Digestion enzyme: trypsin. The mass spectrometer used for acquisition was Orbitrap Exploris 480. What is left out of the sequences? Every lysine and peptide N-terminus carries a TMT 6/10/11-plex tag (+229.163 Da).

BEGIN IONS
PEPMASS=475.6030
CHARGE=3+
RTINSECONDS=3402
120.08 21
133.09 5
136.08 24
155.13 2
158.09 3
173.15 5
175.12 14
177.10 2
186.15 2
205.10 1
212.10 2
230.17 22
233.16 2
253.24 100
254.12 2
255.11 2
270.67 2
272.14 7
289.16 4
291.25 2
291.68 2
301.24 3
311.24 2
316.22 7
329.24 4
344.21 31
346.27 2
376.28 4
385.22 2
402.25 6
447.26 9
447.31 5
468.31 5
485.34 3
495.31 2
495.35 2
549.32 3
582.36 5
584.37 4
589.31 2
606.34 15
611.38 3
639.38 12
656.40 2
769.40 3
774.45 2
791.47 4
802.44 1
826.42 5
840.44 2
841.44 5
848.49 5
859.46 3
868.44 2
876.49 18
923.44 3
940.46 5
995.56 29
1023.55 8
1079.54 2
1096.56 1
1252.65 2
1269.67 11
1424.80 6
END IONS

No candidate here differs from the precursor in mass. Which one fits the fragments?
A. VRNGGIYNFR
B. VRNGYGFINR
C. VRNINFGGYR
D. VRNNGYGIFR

B, peptide VRNGYGFINR.

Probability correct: 0.99
Peak identities:
175.12  y(1)
289.16  y(2)
402.25  y(3)
549.32  y(4)
606.34  y(5)
769.40  y(6)
826.42  y(7)
940.46  y(8)
1096.56  y(9)
329.24  b(1)
485.34  b(2)
656.40  b(4)
876.49  b(6)
1023.55  b(7)
158.09  y(1)-NH3
272.14  y(2)-NH3
385.22  y(3)-NH3
589.31  y(5)-NH3
923.44  y(8)-NH3
1079.54  y(9)-NH3
468.31  b(2)-NH3
582.36  b(3)-NH3
291.68  b(3)-NH3 2+
639.38  b(4)-NH3
802.44  b(5)-NH3
859.46  b(6)-NH3
301.24  a(1)
848.49  a(6)
995.56  a(7)
1424.80  precursor
120.08  imm F
136.08  imm Y
230.17  intact tag